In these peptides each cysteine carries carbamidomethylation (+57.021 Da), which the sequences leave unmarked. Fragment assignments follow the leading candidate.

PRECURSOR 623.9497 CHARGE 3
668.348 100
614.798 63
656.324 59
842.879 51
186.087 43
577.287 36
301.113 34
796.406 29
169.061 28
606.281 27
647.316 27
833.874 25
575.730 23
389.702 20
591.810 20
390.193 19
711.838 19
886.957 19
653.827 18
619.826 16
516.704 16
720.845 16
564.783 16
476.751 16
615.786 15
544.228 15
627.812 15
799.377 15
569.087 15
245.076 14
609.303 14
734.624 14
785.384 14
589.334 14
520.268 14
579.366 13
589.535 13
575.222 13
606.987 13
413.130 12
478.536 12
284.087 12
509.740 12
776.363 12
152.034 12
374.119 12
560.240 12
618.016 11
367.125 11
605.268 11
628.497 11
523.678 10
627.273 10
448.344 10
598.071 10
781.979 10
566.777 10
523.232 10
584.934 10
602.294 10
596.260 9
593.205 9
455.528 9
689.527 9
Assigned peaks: 668.35 is y6 | 796.41 is y7 | 476.75 is y9++ | 520.27 is y10++ | 577.29 is y11++ | 627.81 is y12++ | 656.32 is y13++ | 720.85 is y14++ | 842.88 is y16++ | 186.09 is b2 | 301.11 is b3 | 389.70 is y7-H2O++ | 390.19 is y7-NH3++ | 647.32 is y13-H2O++ | 711.84 is y14-H2O++ | 776.36 is y15-H2O++ | 833.87 is y16-H2O++ | 169.06 is b2-NH3 | 284.09 is b3-NH3 | 413.13 is b4-NH3 | 245.08 is int DE | 374.12 is int DEE
Peptide candidates:
#1 GQDEEGTNSGVQPHTTGR: 99%
Modified residues: none
Precursor mass error: +1.3 ppm
Explained intensity: 50%
Cleavages seen: 10 of 17
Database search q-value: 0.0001
Protein match: RRM domain-containing protein (TGME49_206670, S8F8N1)
Location: 1436-1453
Measured neutral mass: 1868.827 Da
Residues the ladder does not order: G1-Q2, G10-V11, P13-R18

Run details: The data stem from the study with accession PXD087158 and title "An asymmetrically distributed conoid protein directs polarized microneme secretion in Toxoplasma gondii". organism=Toxoplasma gondii ME49. Biotinylated proteins enriched on streptavidin magnetic beads, separated by SDS-PAGE, in-gel reduced, alkylated and trypsin-digested; peptides analysed by LC-MS/MS on Orbitrap Astral and Orbitrap Eclipse. The sample: extract: streptavidin enrichment of biotinylated proteins, in-gel tryptic digest. Protease used: trypsin.